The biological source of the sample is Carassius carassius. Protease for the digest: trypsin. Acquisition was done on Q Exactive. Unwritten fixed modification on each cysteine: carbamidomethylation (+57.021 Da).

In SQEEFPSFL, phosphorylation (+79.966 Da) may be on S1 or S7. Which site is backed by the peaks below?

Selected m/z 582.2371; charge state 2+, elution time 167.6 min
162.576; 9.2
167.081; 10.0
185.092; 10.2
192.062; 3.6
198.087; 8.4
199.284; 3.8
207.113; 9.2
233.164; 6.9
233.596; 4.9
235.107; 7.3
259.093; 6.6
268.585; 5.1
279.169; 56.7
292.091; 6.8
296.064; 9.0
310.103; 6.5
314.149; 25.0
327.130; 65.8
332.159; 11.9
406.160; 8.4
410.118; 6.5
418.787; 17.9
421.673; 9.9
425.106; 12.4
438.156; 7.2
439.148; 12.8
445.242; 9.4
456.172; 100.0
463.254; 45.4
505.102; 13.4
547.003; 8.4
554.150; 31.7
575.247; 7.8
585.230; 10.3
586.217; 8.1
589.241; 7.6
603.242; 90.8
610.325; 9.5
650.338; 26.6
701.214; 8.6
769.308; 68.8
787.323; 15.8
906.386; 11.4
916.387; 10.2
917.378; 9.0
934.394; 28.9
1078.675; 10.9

What is seen for b3 at 425.106, y4 at 463.254 and b4 at 554.150 fits S1 and does not fit S7. Position of the modification: S1. Written out: S[Phospho]QEEFPSFL.

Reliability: almost certain
Explained peaks:
b4-H3PO4 456.172
b5-H3PO4 603.242
b3-H3PO4 327.130
y2 279.169
y4 463.254
b4 554.150
b8-H3PO4 934.394
internal FPS-H2O 314.149
b7-H3PO4 787.323
b3 425.106
internal FPS 332.159
internal PS 185.092
internal PS-H2O 167.081
y5 610.325
y4-H2O 445.242
internal SF-CO 207.113
b2 296.064
b5 701.214
b2-H3PO4 198.087
internal EEF 406.160
internal SF 235.107
internal EE 259.093